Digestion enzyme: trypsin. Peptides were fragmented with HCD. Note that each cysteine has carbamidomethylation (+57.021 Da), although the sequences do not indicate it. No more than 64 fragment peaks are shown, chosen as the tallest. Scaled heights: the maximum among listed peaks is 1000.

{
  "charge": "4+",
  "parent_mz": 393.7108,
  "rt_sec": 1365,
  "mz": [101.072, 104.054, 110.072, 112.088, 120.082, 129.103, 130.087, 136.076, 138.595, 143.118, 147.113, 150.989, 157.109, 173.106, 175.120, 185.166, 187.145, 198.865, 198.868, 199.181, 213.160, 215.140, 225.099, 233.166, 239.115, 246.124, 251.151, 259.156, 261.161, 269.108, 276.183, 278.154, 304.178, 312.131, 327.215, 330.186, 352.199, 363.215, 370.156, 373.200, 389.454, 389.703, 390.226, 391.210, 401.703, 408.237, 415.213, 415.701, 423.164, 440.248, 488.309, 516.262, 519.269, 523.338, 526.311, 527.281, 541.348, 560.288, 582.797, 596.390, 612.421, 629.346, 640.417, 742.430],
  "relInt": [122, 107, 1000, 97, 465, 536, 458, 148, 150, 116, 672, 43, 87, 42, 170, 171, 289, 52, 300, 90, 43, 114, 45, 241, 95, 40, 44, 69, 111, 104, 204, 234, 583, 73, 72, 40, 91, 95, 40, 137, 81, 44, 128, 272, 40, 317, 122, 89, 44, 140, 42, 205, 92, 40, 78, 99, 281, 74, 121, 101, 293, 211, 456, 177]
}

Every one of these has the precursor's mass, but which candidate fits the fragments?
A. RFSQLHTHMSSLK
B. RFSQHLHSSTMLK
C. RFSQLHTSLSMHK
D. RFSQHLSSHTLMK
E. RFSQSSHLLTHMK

Best fit: E

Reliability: 99%
Peak labels: 101.072 [imm. Q]; 104.054 [imm. M]; 110.072 [imm. H]; 112.088 [imm. R-NH3]; 120.082 [imm. F]; 129.103 [y1-H2O]; 130.087 [y1-NH3]; 147.113 [y1]; 187.145 [int. LT-CO]; 215.140 [int. LT]; 225.099 [int. SH]; 239.115 [int. TH]; 251.151 [int. HL]; 269.108 [int. HM]; 276.183 [a2]; 278.154 [y2]; 304.178 [b2]; 312.131 [int. SSH]; 352.199 [int. LTH]; 363.215 [a3]; 370.156 [int. THM]; 373.200 [b3-H2O]; 389.454 [p-NH3 4+]; 389.703 [p-NH3 4+ isotope]; 391.210 [b3]; 415.213 [y3]; 415.701 [b7 2+]; 440.248 [y7 2+]; 516.262 [y4]; 519.269 [b4]; 527.281 [y9 2+]; 582.797 [y10-NH3 2+]; 629.346 [y5]; 742.430 [y6]